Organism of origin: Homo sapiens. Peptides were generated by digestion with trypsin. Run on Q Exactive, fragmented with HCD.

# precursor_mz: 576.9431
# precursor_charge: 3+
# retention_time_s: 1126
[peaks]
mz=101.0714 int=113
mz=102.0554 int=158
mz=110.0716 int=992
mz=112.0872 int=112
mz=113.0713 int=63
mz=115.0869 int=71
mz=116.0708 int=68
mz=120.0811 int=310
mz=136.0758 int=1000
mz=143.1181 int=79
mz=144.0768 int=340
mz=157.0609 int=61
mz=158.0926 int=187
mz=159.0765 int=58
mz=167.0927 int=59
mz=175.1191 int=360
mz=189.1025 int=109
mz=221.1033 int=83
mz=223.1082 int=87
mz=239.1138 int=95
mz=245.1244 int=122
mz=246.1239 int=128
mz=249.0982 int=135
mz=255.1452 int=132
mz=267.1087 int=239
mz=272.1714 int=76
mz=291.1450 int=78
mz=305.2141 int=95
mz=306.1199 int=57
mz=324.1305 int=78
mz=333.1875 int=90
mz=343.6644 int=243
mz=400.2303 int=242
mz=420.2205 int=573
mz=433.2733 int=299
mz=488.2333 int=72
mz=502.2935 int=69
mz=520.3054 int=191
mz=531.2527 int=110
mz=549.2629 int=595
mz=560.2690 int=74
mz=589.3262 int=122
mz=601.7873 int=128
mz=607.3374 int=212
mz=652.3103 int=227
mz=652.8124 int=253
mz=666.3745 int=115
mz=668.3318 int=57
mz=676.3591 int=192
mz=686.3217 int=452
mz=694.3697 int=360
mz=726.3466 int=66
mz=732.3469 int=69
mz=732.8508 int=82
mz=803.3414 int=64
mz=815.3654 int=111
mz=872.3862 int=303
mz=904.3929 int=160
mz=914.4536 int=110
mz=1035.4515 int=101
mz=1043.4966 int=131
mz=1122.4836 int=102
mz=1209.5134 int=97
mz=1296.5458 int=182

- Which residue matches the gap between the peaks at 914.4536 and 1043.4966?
  Gap 129.0430: glutamine (Q) with deamidation, residue mass 129.0426.

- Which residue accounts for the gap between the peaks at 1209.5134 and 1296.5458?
  The residue matching the gap of 87.0324 is serine (S), residue mass 87.0320.

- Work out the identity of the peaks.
  175.1191: y1
333.1875: y3
420.2205: y4
549.2629: y5
686.3217: y6
343.6644: y6²⁺
815.3654: y7
872.3862: y8
1035.4515: y9
1122.4836: y10
1209.5134: y11
1296.5458: y12
433.2733: b1
520.3054: b2
607.3374: b3
694.3697: b4
914.4536: b6
1043.4966: b7
158.0926: y1-NH3
245.1244: y2-NH3
531.2527: y5-H2O
502.2935: b2-H2O
589.3262: b3-H2O
676.3591: b4-H2O
666.3745: a4
159.0765: internal SA
239.1138: internal Q[Deamidated]H-CO
267.1087: internal Q[Deamidated]H
324.1305: internal GQ[Deamidated]H
101.0714: Imm-Q
102.0554: Imm-E
110.0716: Imm-H
112.0872: Imm-R-NH3
136.0758: Imm-Y
305.2141: tag ion

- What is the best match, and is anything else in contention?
  [TMTpro]-QSSSYGQ[Deamidated]HESASR, probability 99%

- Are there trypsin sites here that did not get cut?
  No, none.

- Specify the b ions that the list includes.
  b1, b2, b3, b4, b6 and b7.

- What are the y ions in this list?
  y1, y3, y4, y5, y6, y7, y8, y9, y10, y11 and y12.

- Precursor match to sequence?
  Computed m/z 576.9418, giving +2.3 ppm error.